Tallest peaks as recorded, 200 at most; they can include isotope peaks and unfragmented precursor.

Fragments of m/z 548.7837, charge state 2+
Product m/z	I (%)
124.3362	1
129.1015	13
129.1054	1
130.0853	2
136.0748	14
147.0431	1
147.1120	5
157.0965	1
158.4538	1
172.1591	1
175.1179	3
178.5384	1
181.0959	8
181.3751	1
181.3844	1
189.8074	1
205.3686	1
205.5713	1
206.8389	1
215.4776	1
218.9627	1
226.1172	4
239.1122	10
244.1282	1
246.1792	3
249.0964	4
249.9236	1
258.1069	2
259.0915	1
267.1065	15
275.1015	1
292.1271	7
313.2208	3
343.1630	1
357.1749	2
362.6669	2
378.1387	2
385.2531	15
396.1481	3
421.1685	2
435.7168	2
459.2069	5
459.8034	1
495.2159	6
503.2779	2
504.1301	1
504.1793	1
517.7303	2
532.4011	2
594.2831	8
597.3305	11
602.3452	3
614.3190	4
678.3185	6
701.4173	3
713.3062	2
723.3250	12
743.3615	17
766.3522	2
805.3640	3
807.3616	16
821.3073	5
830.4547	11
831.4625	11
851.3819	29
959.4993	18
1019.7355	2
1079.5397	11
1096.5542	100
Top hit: HEEVVEQVK (prob. 0.99)
Chemical formula: C47H77N13O17
Calculated mass: 1095.5560 Da
Explained intensity: 58%
Bond coverage: 8 of 8
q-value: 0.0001
Fragment matches:
| m/z | ion |
|---|---|
| 1096.5542 | parent |
| 851.3819 | b7 |
| 959.4993 | y8 |
| 267.1065 | b2 |
| 129.1015 | y1-H2O |
| 723.3250 | b6 |
| 830.4547 | y7 |
| 239.1122 | a2 |
| 594.2831 | b5 |
| 495.2159 | b4 |
| 147.1120 | y1 |
| 249.0964 | b2-H2O |
| 396.1481 | b3 |
| 602.3452 | y5 |
| 701.4173 | y6 |
| 246.1792 | y2 |
| 130.0853 | y1-NH3 |
| 357.1749 | internal-VEQ |
| 378.1387 | b3-H2O |
| 503.2779 | y4 |

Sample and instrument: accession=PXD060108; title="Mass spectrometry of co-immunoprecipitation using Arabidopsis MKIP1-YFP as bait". The sample material stems from Arabidopsis thaliana. Recorded for this sample: strain: Col-0; extract: anti-YFP co-immunoprecipitate. Proteolysis: trypsin. The instrument in this experiment was Q Exactive. Fragment m/z values are singly charged equivalents where a charge could be assigned, and as recorded otherwise.